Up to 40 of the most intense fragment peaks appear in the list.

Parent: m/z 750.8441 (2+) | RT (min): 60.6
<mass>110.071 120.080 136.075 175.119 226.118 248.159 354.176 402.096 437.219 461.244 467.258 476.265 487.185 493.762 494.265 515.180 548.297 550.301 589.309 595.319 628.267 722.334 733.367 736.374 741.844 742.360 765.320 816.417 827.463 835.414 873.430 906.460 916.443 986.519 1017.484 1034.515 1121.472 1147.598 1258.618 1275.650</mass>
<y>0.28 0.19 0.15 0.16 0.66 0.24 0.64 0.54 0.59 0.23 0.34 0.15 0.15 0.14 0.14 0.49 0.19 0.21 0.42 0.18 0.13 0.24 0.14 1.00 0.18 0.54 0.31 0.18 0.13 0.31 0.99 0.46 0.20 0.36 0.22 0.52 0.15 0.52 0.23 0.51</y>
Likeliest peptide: C[+39.9949]EELLHFQASQR
Estimated probability: 70%
Ions assigned: y1 (175.119) | y4 (461.244) | y5 (589.309) | y6 (736.374) | y7 (873.430) | y7++ (437.219) | y8 (986.519) | y8++ (493.762) | y9++ (550.301) | b3 (402.096) | b4 (515.180) | b5 (628.267) | b6 (765.320) | a4 (487.185) | precursor-H2O++ (741.844) | imm. H (110.071) | imm. F (120.080) | y8++ M+1 (494.265)

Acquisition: Sample organism: Homo sapiens. Biopsy ground in liquid nitrogen, TCA/acetone precipitation, urea solubilisation, reduction/alkylation, trypsin digestion; EASY-nLC 1200 nanoflow LC, Orbitrap Exploris 480, label-free. Conditions of this sample: material: colon biopsy tissue; clinical group: severe ulcerative colitis; treatment: none (no infliximab history). Digestion was done with trypsin. Data were collected with HCD fragmentation on Orbitrap Exploris 480.